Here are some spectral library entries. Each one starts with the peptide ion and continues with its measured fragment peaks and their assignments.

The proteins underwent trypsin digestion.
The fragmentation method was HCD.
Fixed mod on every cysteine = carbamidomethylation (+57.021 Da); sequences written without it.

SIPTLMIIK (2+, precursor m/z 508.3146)
147.113  0.16 y1
152.374  0.01
159.091  0.02
171.113  0.11 int. PT-CO
173.093  0.01
173.129  1.00 a2
173.142  0.01
175.120  0.02
181.097  0.08 int. PT-H2O
187.144  0.02 int. TL-CO
197.128  0.02 int. TL-H2O
199.108  0.10 int. PT
201.124  0.11 b2
203.102  0.02
215.139  0.02 int. TL
230.675  0.01
242.186  0.02 y2-H2O
243.097  0.02
245.132  0.08 int. LM
260.196  0.14 y2
294.182  0.11 int. IPT-H2O
312.191  0.14 int. IPT
346.181  0.07 int. TLM
358.217  0.06 int. LMI
373.282  0.07 y3
408.257  0.48 y7^2
408.808  0.02
415.239  0.07
425.223  0.03
431.268  0.02
433.242  0.02
443.232  0.30 int. PTLM
459.266  0.07 int. TLMI
493.275  0.02
504.323  0.09 y4
528.320  0.07
538.309  0.07
556.316  0.22 int. PTLMI
617.405  0.22 y5
647.370  0.03
669.404  0.07 int. PTLMII
718.452  0.31 y6
720.453  0.07
728.445  0.06
815.505  0.40 y7
817.845  0.02
How sure: high, 99%

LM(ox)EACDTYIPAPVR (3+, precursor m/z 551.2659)
141.102  0.05 int. PA-CO
143.118  0.11
147.112  0.02
169.097  0.04 int. PA
169.133  0.05
171.113  0.06
175.119  0.06 y1
180.102  0.04
187.143  0.02
197.129  0.04 b2-CH4SO
217.134  0.02
226.119  0.01
233.131  0.02 a2
260.197  0.02
261.126  0.04 b2
270.168  0.11 y5^2
277.086  0.03 int. M(ox)E
311.208  0.01
323.135  0.02
348.125  0.03 int. M(ox)EA
354.213  0.09 y3-NH3
358.160  0.02
359.101  0.02
371.240  0.15 y3
390.168  0.03 b3
410.153  0.02
419.157  0.02
442.277  0.07 y4
461.207  0.05 b4
478.234  0.01
504.266  0.04
522.302  0.04 y5-NH3
539.330  1.00 y5
559.181  0.02
617.351  0.06
621.238  0.02 b5
652.413  0.06 y6
716.417  0.02
736.265  0.04 b6
803.450  0.07
815.477  0.02 y7
819.300  0.06 b7-H2O
837.312  0.05 b7
888.404  0.02
914.475  0.03
932.495  0.12
936.371  0.03 b8-CH4SO
982.364  0.02 b8-H2O
1000.369  0.02 b8
How sure: high, 99%

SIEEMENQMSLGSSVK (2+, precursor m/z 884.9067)
147.112  0.13 y1
164.203  0.09
168.503  0.09
173.128  1.00 a2
201.123  0.66 b2
259.093  0.16 int. EE
289.720  0.11
308.237  0.15
310.102  0.15
312.155  0.12 b3-H2O
320.441  0.14
330.167  0.21 b3
331.776  0.13
420.246  0.16 y4
459.206  0.30 b4
477.268  0.68 y5
567.129  0.15
590.776  0.18
677.385  0.31 y7
808.424  0.53 y8
1050.532  0.26 y10
1179.560  0.64 y11
1311.608  0.20
1439.650  0.23 y13
How sure: high, 99%

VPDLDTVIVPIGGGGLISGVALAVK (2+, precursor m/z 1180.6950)
156.543  0.03
156.655  0.02
213.087  0.06 int. PD
312.155  0.05 b3
314.208  0.03 int. TVI
317.218  0.03 y3
326.170  0.09 int. PDL
397.246  0.02 a4
425.239  0.04 b4
429.234  0.04 int. LDTV
430.304  0.03 y4
441.198  0.37 int. PDLD
455.263  0.02
501.339  0.05 y5
524.237  0.11
524.317  0.05
528.304  0.05
540.267  0.11 b5
542.243  0.09 int. PDLDT
552.314  0.05
595.308  0.03
605.294  0.03
613.316  0.07 a6
623.302  0.22 b6-H2O
641.312  0.30 b6
657.430  0.04 y7
665.400  0.06
694.383  0.03
695.375  0.03
712.386  0.09 a7
722.371  0.12 b7-H2O
736.387  0.06
740.380  0.23 b7
744.462  0.10 y8
752.429  0.03
754.396  0.20
809.453  0.04
825.475  0.05 a8
835.456  0.09 b8-H2O
839.458  0.03
853.466  0.32 b8
857.549  0.03 y9
880.525  0.03
908.521  0.09
934.530  0.04 b9-H2O
952.536  0.12 b9
979.555  0.07
1084.671  0.03 y12
1092.652  0.04
1141.697  0.03 y13
1163.678  0.06
1198.717  0.14 y14
1262.754  0.07
1263.741  0.06
1305.620  0.04
1306.642  0.03
1311.806  0.02 y15
1391.843  0.04
1408.854  1.00 y16
1507.920  0.22 y17
1621.004  0.14 y18
1622.003  0.17 y18 iso1
1720.070  0.03 y19
1937.138  0.02
How sure: high, 99%